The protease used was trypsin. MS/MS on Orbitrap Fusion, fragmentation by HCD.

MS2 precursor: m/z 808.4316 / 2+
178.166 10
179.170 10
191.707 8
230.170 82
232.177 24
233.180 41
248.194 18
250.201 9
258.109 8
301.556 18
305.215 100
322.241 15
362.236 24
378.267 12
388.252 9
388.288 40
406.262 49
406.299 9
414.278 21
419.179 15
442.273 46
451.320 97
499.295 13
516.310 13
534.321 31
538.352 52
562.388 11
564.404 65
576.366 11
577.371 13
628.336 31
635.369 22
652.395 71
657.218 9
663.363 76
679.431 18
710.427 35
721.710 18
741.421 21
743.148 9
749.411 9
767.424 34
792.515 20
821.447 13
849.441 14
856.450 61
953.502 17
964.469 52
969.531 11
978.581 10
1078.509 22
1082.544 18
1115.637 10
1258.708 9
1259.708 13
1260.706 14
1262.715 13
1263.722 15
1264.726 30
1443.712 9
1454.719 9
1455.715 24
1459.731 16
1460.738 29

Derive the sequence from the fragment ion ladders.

The precursor appears at m/z 808.4316 with charge 2+; its neutral mass is 1614.849 Da.

y ladder from the C-terminus, baseline water + proton = 19.018:
y1 451.320: +432.302 = K(+304.21)
y2 538.352: +87.032 = S
y3 652.395: +114.043 = N
y4 767.424: +115.029 = D
y5 953.502: +186.078 = W
y6 1082.544: +129.042 = E
Whole peptide (MH+) minus the last y ion: 533.31 = a gap that could be Q + T, after taking off the terminal +304.21

Beginning at a proton (1.007), read the b ions from the N-terminus:
b1 406.262: +405.255 = T with the terminal +304.21
b2 534.321: +128.059 = Q
b3 663.363: +129.042 = E
b4 849.441: +186.078 = W
b5 964.469: +115.028 = D
b6 1078.509: +114.040 = N
Delta mass, final b ion to full peptide (MH+ minus water): 519.34 = a gap that could be K(+304.21) + S

(tmtpro)-TQEWDNSK(tmtpro) matches; calculated mass 1614.850 Da.

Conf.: firm, 99%
Matched peaks: y1 451.320 | y2 538.352 | y3 652.395 | y4 767.424 | y5 953.502 | y6 1082.544 | b1 406.262 | b2 534.321 | b3 663.363 | b4 849.441 | b5 964.469 | b6 1078.509 | y4-H2O 749.411 | b2-H2O 516.310 | a1 378.267 | a3 635.369 | a4 821.447 | tag ion 305.215